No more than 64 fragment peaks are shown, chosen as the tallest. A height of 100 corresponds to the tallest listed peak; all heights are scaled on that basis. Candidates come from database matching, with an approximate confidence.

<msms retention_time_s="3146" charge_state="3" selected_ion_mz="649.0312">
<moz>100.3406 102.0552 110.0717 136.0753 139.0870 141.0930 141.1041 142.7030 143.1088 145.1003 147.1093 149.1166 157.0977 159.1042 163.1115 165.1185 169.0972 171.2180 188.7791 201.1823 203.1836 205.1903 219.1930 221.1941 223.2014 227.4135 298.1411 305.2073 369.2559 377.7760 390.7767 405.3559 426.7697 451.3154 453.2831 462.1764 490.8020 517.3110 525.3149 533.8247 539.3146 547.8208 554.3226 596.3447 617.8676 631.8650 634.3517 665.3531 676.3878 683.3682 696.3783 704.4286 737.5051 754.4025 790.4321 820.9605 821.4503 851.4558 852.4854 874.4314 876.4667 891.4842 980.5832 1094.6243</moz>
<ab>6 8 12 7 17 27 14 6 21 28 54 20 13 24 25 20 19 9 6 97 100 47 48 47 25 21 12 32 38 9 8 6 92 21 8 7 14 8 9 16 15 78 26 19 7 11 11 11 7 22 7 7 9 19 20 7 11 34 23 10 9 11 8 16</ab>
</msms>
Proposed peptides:
1) [iTRAQ8plex]-K[iTRAQ8plex]DQNPAECK[iTRAQ8plex] (prob. 99%)
Mods: an iTRAQ 8-plex tag on the N-terminus, an iTRAQ 8-plex tag on K1 and an iTRAQ 8-plex tag on K9 | Explained intensity: 34% | Residues the ladder does not order: none
Ions assigned:
ion	m/z
imm(E)	102.0552
whole tag	305.2073
b1²⁺	369.2559
b2²⁺	426.7697
y1	451.3154
b3²⁺	490.8020
b4-NH3²⁺	539.3146
b4²⁺	547.8208
y2	554.3226
b5²⁺	596.3447
b6²⁺	631.8650
y3-H2O	665.3531
y3	683.3682
b7²⁺	696.3783
b1	737.5051
y4	754.4025
y5	851.4558
b3	980.5832
b4	1094.6243

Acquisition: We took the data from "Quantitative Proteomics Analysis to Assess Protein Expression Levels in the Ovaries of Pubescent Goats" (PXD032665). The sample analysed here came from Capra hircus. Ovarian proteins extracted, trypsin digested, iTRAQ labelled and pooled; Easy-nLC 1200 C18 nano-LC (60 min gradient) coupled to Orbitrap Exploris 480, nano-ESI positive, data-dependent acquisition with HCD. Sample conditions: strain: Anhui white goat; material: ovary; itraq mix: prepubertal and pubertal ovaries. The peptides come from proteins digested with trypsin.